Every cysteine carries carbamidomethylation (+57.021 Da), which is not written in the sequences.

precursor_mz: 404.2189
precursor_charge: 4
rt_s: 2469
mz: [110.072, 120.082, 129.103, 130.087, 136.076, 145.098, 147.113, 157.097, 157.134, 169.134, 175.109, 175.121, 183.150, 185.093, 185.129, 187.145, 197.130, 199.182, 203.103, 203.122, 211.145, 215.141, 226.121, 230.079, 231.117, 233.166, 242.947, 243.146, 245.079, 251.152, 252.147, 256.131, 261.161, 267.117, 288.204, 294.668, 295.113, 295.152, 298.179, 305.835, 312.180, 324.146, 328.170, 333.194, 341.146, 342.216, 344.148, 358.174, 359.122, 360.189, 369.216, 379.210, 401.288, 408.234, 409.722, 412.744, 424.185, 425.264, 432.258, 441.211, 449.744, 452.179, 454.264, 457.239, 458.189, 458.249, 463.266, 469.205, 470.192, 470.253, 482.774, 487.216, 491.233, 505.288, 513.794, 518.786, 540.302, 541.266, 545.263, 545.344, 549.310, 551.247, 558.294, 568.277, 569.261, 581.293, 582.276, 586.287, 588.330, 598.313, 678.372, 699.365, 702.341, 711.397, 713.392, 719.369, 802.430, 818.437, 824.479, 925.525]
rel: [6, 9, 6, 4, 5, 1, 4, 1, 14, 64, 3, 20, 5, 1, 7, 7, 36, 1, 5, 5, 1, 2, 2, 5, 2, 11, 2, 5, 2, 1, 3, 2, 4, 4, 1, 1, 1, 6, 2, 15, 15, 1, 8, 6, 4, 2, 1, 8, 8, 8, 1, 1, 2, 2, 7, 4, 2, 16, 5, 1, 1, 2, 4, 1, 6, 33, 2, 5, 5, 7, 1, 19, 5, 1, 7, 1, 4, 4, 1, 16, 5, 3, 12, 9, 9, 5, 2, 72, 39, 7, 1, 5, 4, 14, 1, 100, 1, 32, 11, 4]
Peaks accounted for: 110.072 [imm(H)]; 136.076 [imm(Y)]; 169.134 [PV-CO internal]; 175.121 [y(1)]; 183.150 [LP-CO internal]; 197.130 [PV internal]; 203.122 [VM-CO internal]; 211.145 [LP internal]; 226.121 [b(2)-NH3]; 230.079 [ND internal]; 231.117 [VM internal]; 243.146 [b(2)]; 245.079 [DE internal]; 251.152 [IH internal]; 267.117 [MY-CO internal]; 294.668 [y(4)++]; 295.113 [MY internal]; 295.152 [y(2)-NH3]; 305.835 [y(7)+++]; 312.180 [y(2)]; 328.170 [PVM internal]; 341.146 [b(3)-NH3]; 344.148 [DEV internal]; 358.174 [b(3)]; 359.122 [NDE internal]; 360.189 [y(5)++]; 408.234 [y(3)-NH3]; 409.722 [y(6)++]; 425.264 [y(3)]; 458.189 [NDEV internal]; 458.249 [y(7)++]; 469.205 [b(4)-H2O]; 470.192 [b(4)-NH3]; 487.216 [b(4)]; 491.233 [PVMY internal]; 558.294 [a(5)]; 568.277 [b(5)-H2O]; 569.261 [b(5)-NH3]; 586.287 [b(5)]; 588.330 [y(4)]; 699.365 [b(6)]; 702.341 [y(5)-NH3]; 719.369 [y(5)]; 818.437 [y(6)]
Putative peptide: KNDEVLPVMYIHR
Match confidence: high
Alternatives: -
Modified residues: none
Monoisotopic mass: 1612.8395 Da
Intensity explained: 74%
Precursor neutral mass: 1612.846 Da

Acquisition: The sample material stems from Homo sapiens. Fragmentation type: HCD.